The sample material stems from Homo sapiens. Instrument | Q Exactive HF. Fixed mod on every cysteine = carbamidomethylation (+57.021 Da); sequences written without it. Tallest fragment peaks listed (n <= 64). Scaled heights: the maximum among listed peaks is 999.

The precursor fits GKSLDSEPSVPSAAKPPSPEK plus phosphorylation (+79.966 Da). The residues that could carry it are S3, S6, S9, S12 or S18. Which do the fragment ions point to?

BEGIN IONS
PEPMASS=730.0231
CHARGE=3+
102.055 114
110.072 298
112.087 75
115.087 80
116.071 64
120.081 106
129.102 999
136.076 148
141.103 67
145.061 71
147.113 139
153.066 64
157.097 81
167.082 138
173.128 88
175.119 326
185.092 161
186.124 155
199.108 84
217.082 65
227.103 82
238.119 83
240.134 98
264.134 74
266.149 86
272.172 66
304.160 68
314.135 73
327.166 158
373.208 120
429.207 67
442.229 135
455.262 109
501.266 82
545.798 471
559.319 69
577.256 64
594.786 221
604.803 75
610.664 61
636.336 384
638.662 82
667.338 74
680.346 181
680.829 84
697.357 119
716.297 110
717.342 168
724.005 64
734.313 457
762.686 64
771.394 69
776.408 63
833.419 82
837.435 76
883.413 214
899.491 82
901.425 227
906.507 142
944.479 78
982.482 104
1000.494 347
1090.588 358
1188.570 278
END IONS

S18 fits y(6) at 734.313 and b(16)^2+ at 776.408; the alternative, S12, fails to. A fit to y(6) at 734.313, b(10) at 1000.494 and y(11) at 1188.570 is obtained with S18 and not with S9. Ion evidence (y(6) at 734.313, b(10) at 1000.494 and y(11) at 1188.570) fits S18, not S6. So it is S18: GKSLDSEPSVPSAAKPPS[Phospho]PEK.

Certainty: firm
Fragment ions:
y(1)-18	129.10
y(11)-98^2+	545.80
y(6)	734.31
y(6)-98	636.34
y(11)-98	1090.59
b(10)	1000.49
y(11)	1188.57
b(9)	901.43
y(11)^2+	594.79
b(9)-18	883.41
b(7)	717.34
int. PS	185.09
int. PSAA	327.17
b(2)	186.12
y(9)-98	906.51
y(1)	147.11
int. PS-18	167.08
y(4)-98	442.23
y(3)	373.21
parent-98^3+	697.36
Imm-E	102.06
y(6)-18	716.30
int. PSAAK	455.26
b(10)-18	982.48
int. EP-28	199.11
int. EP	227.10
b(5)	501.27
int. PS-28	157.10
int. SEP	314.14
int. SE	217.08
b(16)^2+	776.41